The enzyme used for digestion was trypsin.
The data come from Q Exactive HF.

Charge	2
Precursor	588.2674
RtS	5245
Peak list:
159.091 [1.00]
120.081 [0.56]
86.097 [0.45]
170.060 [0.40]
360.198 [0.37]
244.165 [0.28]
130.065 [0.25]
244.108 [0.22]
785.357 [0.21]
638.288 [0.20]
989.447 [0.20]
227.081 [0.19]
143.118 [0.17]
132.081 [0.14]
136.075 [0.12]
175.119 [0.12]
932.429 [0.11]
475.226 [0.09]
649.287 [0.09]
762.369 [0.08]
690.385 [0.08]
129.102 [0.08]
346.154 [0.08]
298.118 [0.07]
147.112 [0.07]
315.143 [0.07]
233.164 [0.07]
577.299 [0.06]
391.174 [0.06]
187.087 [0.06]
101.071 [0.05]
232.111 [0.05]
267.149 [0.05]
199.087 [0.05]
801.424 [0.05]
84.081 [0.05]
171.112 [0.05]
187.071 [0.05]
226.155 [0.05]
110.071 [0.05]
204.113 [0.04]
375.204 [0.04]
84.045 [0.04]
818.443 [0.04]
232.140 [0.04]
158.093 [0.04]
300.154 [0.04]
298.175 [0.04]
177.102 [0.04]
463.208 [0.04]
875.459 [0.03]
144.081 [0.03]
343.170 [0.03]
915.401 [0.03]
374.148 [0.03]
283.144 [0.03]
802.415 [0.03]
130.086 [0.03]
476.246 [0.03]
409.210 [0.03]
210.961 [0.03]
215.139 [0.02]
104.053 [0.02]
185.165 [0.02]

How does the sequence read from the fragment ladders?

Precursor (2+) at m/z 588.2674: neutral mass 1174.520 Da.

y series | from C-terminus | start H2O + H+ (19.018):
y1 175.119: +156.101 = R
y2 232.140: +57.021 = G
y3 360.198: +128.058 = Q
y4 475.226: +115.028 = D
y5 638.288: +163.062 = Y
y6 785.357: +147.069 = F
y7 932.429: +147.072 = F
y8 989.447: +57.018 = G
Interval from the last y ion to the full peptide (MH+): 186.08 = W

b-ion series, N-terminus onward, starting at 1.007 (a proton):
b2 244.108: +243.101 = a gap that fits D + Q, or E + N, or G + W (order open)
b3 391.174: +147.066 = F

Calculated mass 1174.520 Da; matched peptide WGFFYDQGR.

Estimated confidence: very high, 99%
Identified fragments:
159.091,imm. W
120.081,imm. F
360.198,y3
244.108,b2
785.357,y6
638.288,y5
989.447,y8
136.075,imm. Y
175.119,y1
932.429,y7
475.226,y4
391.174,b3
101.071,imm. Q
84.045,imm. Q-NH3
232.140,y2
158.093,y1-NH3
343.170,y3-NH3
915.401,y7-NH3
Probable second peptide in the scan: GLWQITTMPK (2+, m/z 587.82): y1 147.112, b2 171.112, y2 244.165, y3 375.204, y5 577.299, y6 690.385, y7 818.443